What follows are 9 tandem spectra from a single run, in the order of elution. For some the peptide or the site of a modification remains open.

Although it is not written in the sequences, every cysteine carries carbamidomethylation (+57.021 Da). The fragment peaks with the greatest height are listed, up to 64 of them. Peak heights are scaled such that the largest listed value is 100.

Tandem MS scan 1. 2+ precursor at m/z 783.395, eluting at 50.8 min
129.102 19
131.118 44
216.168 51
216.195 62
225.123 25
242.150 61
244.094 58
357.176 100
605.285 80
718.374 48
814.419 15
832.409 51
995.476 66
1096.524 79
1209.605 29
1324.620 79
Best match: IQDLTYNLSQQDK
Certainty: secure, 99%
Annotated peaks:
ion	m/z
y1-H2O	129.102
b2-NH3	225.123
b2	242.150
internal QD	244.094
b3	357.176
y5	605.285
y6	718.374
y7	832.409
y8	995.476
y9	1096.524
y10	1209.605
y11	1324.620

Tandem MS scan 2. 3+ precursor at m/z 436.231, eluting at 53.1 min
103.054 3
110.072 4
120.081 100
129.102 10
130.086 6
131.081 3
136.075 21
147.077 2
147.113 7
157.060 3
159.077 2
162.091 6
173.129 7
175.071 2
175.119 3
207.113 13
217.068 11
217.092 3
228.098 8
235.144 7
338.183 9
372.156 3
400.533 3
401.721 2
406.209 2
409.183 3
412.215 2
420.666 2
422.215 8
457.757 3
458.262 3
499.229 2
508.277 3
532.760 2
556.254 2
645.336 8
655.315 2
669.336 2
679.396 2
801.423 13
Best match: FSSALGVHDFVK
Certainty: probable, 90%
Annotated peaks:
ion	m/z
Imm-H	110.072
Imm-F	120.081
y1-H2O	129.102
y1-NH3	130.086
internal SA-CO	131.081
internal SS-CO	147.077
y1	147.113
internal SS-H2O	157.060
internal SA	159.077
internal SS	175.071
a2	207.113
internal GVHD	409.183
y8 2+	457.757
y8 2+ iso1	458.262
internal VHDF	499.229
y4	508.277
y5	645.336
y7	801.423

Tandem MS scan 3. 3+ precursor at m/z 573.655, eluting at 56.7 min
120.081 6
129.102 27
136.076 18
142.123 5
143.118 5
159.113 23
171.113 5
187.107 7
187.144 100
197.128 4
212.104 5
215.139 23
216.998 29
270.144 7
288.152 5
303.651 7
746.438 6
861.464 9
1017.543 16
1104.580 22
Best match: TISVTLSGVDGATEIKK
Certainty: probable, 90%
Annotated peaks:
ion	m/z
y1-H2O	129.102
internal SV-CO	159.113
internal SV	187.107
a2	187.144
b2-H2O	197.128
b2	215.139
internal SVT-H2O	270.144
internal SVT	288.152
y7	746.438
y8	861.464
y10	1017.543
y11	1104.580

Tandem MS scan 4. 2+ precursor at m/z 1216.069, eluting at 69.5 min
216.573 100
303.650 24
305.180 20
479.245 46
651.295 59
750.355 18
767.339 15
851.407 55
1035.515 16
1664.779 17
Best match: SYKSDWTQADVDALTVGDSSTGK
Certainty: probable, 90%
Annotated peaks:
ion	m/z
y3	305.180
y5	479.245
y7	651.295
y8	750.355
b6	767.339
y9	851.407
y11	1035.515
y17	1664.779

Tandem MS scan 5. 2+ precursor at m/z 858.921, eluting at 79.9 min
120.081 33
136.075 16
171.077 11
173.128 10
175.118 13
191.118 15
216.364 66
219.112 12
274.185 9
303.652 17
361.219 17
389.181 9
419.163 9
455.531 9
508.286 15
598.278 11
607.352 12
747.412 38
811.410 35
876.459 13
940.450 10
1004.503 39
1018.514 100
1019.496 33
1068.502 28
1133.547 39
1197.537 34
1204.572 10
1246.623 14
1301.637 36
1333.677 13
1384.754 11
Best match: AFTSLEQEGM(ox)VFSVR
Certainty: secure, 99%
Annotated peaks:
ion	m/z
Imm-F	120.081
y1	175.118
a2	191.118
b2	219.112
y2	274.185
y3	361.219
b4-H2O	389.181
y4	508.286
y5	607.352
y7-CH4SO	747.412
y7	811.410
y8	940.450
y9	1068.502
y10-CH4SO	1133.547
y10	1197.537

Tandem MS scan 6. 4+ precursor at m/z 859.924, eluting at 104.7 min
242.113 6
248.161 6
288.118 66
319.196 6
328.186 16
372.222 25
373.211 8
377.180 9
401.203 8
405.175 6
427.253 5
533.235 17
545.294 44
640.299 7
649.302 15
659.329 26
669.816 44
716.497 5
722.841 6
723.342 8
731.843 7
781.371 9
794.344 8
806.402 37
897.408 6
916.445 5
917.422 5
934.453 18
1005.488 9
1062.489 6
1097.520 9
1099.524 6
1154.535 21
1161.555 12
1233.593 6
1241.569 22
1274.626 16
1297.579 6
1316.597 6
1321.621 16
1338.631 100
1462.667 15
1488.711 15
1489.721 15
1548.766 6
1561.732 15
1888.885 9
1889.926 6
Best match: TADLPAGRDETTSFVLVDPLPSGYQFNPEATK
Certainty: probable, 90%
Annotated peaks:
ion	m/z
internal PSG	242.113
y2	248.161
b3	288.118
y3	319.196
internal LVD	328.186
b4	401.203
internal PSGY	405.175
internal VLVD	427.253
internal PSGYQ	533.235
y5	545.294
b13-H2O 2+	649.302
y6	659.329
y12 2+	669.816
b14-H2O 2+	722.841
b14-NH3 2+	723.342
b14 2+	731.843
b15 2+	781.371
y7	806.402
y8-H2O	916.445
y8-NH3	917.422
y8	934.453
y9	1097.520
y10	1154.535
b23-H2O 2+	1161.555
y11	1241.569
b13-H2O	1297.579
y12-NH3	1321.621
y12	1338.631
b14	1462.667
y14	1548.766
b15	1561.732
b18	1888.885

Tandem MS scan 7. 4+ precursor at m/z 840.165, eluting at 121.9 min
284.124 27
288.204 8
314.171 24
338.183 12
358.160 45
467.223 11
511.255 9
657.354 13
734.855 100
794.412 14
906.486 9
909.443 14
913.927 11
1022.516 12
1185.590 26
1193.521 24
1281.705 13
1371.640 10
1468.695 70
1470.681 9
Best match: AEIYTNDLGTDILIEDIPADYLDQAKEYR
Certainty: probable, 90%
Annotated peaks:
ion	m/z
internal PAD	284.124
b3	314.171
y2	338.183
internal IED	358.160
y3	467.223
y12 2+	734.855
y6	794.412
y7	909.443
y8	1022.516
y9	1185.590
b11	1193.521
y11	1371.640
y12	1468.695

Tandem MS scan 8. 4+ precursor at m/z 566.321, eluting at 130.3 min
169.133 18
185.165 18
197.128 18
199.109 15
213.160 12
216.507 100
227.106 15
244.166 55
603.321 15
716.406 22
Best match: VILESIEVPEPVIQLMVEPK
Certainty: uncertain, 60%
Could also be: other, uncertain, 40%
Annotated peaks:
ion	m/z
internal VP-CO	169.133
a2	185.165
internal VP	197.128
b2	213.160
y2	244.166
y5	603.321
y6	716.406

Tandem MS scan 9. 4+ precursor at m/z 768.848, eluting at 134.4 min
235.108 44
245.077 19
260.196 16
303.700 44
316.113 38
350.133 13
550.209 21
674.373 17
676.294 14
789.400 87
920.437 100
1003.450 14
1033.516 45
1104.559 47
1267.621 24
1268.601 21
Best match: SFDEASTMYDSLNSGSIYALMDDEAVLK
Certainty: probable, 90%
Annotated peaks:
ion	m/z
b2	235.108
internal DE	245.077
y2	260.196
internal DEA	316.113
b3	350.133
b5	550.209
y6	674.373
y7	789.400
y8	920.437
y9	1033.516
y10	1104.559
y11	1267.621

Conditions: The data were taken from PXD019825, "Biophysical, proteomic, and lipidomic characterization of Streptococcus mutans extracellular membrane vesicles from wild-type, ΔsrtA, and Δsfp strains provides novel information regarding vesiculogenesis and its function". In terms of species, the sample is from Streptococcus mutans serotype C. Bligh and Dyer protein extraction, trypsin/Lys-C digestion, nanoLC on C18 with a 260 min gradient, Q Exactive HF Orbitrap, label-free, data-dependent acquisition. The sample: material: cytoplasmic membrane; medium: Terleckyj defined medium; genotype: sfp deletion. Protein digestion was performed with trypsin. The spectra were recorded on Q Exactive HF.